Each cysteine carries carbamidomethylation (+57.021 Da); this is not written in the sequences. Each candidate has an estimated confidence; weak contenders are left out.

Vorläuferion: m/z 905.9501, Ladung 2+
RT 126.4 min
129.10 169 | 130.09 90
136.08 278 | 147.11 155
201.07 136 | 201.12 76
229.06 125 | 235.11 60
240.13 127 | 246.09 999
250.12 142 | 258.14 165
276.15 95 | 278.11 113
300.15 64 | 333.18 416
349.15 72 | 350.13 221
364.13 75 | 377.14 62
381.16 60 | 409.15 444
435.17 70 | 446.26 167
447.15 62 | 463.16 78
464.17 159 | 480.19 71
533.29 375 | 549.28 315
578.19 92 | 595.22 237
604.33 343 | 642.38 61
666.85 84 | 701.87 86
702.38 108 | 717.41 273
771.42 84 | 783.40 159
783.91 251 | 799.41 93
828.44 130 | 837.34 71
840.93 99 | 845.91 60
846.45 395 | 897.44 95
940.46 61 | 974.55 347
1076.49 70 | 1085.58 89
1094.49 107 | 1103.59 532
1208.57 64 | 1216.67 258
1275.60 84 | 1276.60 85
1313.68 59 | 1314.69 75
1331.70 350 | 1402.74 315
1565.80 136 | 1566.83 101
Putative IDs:
* MNYADIEKEIASLGEK, near certain, 99%
Formula: C78H127N19O28S; Calculated mass: 1809.8819 Da; Precursor mass error: +2.1 ppm; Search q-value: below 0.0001; Species: Mytilus edulis; Neutral mass: 1809.886 Da; Residues the ladder does not order: M1-N2
Annotation: y(1)-H2O = 129.10, y(1)-NH3 = 130.09, Imm-Y = 136.08, y(1) = 147.11, int. SL = 201.12, b(2)-NH3 = 229.06, int. YA = 235.11, b(2) = 246.09, int. NY-CO = 250.12, y(2)-H2O = 258.14, y(2) = 276.15, int. NY = 278.11, int. ADI = 300.15, y(3) = 333.18, int. NYA = 349.15, int. YAD = 350.13, a(3) = 381.16, b(3) = 409.15, y(4) = 446.26, b(4)-NH3 = 463.16, int. NYAD = 464.17, b(4) = 480.19, y(5) = 533.29, b(5)-NH3 = 578.19, b(5) = 595.22, y(6) = 604.33, y(13)²⁺ = 701.87, y(13)²⁺ 13C = 702.38, y(7) = 717.41, y(14)²⁺ = 783.40, y(14)²⁺ 13C = 783.91, y(8)-H2O = 828.44, b(7) = 837.34, y(8) = 846.45, precursor-NH3²⁺ = 897.44, y(9) = 974.55, y(10)-H2O = 1085.58, b(9) = 1094.49, y(10) = 1103.59, y(11) = 1216.67, y(12) = 1331.70, y(13) = 1402.74, y(14) = 1565.80

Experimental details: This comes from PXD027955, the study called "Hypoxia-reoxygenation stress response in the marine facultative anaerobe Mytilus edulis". Sample: Mytilus edulis. Recorded for this sample: material: digestive gland mitochondria; extract: phosphoprotein enrichment; treatment: hypoxia-reoxygenation (10 min anoxia, 15 min reoxygenation). Digestion of the proteins employed trypsin. Note that the instrument was Q Exactive.